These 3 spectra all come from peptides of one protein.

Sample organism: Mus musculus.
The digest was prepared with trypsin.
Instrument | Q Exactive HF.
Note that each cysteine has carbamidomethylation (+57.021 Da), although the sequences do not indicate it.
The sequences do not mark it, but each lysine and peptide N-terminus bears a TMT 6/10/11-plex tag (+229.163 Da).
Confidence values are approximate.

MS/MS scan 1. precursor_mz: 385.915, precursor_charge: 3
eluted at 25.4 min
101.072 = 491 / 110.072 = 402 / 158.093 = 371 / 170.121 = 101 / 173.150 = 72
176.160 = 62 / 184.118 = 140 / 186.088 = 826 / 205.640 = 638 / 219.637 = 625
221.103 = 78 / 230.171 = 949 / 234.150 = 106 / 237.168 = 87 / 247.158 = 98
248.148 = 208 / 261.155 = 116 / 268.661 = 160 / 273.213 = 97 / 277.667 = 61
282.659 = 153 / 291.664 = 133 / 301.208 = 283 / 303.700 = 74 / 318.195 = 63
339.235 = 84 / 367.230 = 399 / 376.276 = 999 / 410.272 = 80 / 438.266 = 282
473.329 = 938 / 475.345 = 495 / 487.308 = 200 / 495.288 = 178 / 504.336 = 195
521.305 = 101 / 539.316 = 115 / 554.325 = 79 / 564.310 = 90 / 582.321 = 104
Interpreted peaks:
110.07	imm H
219.64	b2^2+
230.17	cleaved tag
248.15	b3^2+
273.21	a1
282.66	b4-H2O^2+
291.66	b4^2+
301.21	b1
376.28	y1
410.27	a2
438.27	b2
475.35	y2
495.29	b3
554.33	a4
564.31	b4-H2O
582.32	b4
Best hit: AHGSVVK
Assignment confidence: very high

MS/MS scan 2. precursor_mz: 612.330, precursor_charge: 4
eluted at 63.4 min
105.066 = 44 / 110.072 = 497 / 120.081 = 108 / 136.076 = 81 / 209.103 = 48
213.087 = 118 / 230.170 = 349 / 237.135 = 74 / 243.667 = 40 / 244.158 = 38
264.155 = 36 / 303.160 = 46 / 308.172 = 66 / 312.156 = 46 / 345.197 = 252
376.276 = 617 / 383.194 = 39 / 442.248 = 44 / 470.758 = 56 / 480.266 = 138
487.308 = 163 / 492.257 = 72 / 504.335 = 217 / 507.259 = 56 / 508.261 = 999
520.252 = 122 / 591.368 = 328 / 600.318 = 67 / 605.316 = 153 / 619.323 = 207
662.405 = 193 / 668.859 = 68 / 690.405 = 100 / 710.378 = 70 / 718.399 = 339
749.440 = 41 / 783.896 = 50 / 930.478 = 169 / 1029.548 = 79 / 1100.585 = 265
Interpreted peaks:
110.07	imm H
136.08	imm Y
209.10	AH internal
213.09	PD internal
230.17	cleaved tag
237.14	HV internal
244.16	y2-NH3^2+
308.17	VAH internal
312.16	PDV internal
345.20	b1
376.28	y1
383.19	PDVA internal
480.27	a2
487.31	y2-NH3
504.34	y2
508.26	b2
520.25	PDVAH internal
591.37	y3
605.32	b3
619.32	b9^2+
662.41	y4
668.86	b10^2+
690.41	a4
710.38	b11-H2O^2+
718.40	b4
749.44	y5
783.90	b12-H2O^2+
930.48	b6
1029.55	b7
1100.59	b8
Best hit: DYPLPDVAHVTM(ox)LSASQK
Assignment confidence: high

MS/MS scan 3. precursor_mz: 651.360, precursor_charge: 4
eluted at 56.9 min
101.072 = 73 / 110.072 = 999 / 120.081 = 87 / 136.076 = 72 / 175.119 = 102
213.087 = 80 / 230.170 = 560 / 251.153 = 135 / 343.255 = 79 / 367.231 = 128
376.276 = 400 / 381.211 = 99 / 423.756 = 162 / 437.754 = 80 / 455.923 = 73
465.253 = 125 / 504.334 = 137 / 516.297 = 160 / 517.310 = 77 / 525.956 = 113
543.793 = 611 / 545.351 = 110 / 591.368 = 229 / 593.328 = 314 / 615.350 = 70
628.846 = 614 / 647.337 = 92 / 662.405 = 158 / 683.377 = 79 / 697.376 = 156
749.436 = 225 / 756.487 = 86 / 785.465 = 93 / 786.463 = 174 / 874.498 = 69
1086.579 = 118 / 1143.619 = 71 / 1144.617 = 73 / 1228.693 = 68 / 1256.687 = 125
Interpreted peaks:
101.07	imm Q
110.07	imm H
136.08	imm Y
213.09	PD internal
230.17	cleaved tag
251.15	b2^2+
376.28	y1
381.21	b4^2+
437.75	b5^2+
465.25	b10^3+
504.33	y2
543.79	b7^2+
591.37	y3
593.33	b8^2+
628.85	b9^2+
647.34	b3-NH3
662.41	y4
697.38	b10^2+
749.44	y5
874.50	b5
1086.58	b7
1228.69	a9
1256.69	b9
Best hit: RDYPLPDVAHVTM(ox)LSASQK
Assignment confidence: very high

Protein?
Cytochrome c oxidase subunit 4 isoform 1, mitochondrial (Cox4i1, P19783).

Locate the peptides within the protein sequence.
AHGSVVK (23-29), RDYPLPDVAHVTMLSASQK (42-60), DYPLPDVAHVTMLSASQK (43-60).

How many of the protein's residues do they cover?
15% coverage, from 26 of 169 residues.